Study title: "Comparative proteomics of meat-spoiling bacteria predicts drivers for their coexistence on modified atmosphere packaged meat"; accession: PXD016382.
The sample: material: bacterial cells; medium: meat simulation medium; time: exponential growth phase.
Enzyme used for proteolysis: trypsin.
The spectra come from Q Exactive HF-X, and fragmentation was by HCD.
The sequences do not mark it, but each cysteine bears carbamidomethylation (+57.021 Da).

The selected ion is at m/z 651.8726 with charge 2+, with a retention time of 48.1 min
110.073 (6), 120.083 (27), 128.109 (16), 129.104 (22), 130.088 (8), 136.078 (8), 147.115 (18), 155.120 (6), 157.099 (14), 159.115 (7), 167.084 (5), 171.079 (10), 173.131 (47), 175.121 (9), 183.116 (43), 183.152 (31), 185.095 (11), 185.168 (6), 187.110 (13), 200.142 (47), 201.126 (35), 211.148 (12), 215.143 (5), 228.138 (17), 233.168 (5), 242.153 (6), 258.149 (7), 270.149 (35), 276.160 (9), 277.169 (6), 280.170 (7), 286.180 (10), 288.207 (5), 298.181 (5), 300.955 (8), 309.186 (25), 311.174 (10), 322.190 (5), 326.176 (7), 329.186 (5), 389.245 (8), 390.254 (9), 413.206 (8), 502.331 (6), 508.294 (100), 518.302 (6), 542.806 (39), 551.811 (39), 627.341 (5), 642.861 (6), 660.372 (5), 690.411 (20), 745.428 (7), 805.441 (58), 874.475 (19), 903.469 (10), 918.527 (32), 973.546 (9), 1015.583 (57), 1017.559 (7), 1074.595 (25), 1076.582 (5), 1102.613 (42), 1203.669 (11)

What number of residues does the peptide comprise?
The peptide has 12 residues.

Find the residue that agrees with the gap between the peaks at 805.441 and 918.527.
Gap of 113.086 observed, consistent with residue mass 113.084 for leucine or isoleucine (L/I).

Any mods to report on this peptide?
Negative.

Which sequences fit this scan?
VTSPIDSTLLEK
P(correct): 0.99
Competing matches: none

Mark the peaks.
y1-H2O	129.104
y1-NH3	130.088
y1	147.115
int SP-CO	157.099
int SP-H2O	167.084
a2	173.131
b2-H2O	183.116
int PI-CO	183.152
int SP	185.095
b2	201.126
int PI	211.148
int TL	215.143
y2-H2O	258.149
b3-H2O	270.149
y2	276.160
int SPI-H2O	280.170
int SPI	298.181
int PID	326.176
y3	389.245
int SPID	413.206
y4	502.331
y9^2	508.294
y10-H2O^2	542.806
y10^2	551.811
int PIDSTL	627.341
parent-H2O^2	642.861
y6	690.411
y7	805.441
y8	918.527
y9	1015.583
y10	1102.613
y11	1203.669

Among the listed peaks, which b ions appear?
b2.

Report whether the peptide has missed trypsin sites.
No, none.

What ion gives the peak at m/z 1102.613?
m/z 1102.613 is assigned as y10, that is, the last 10 residues (SPIDSTLLEK), charge 1+.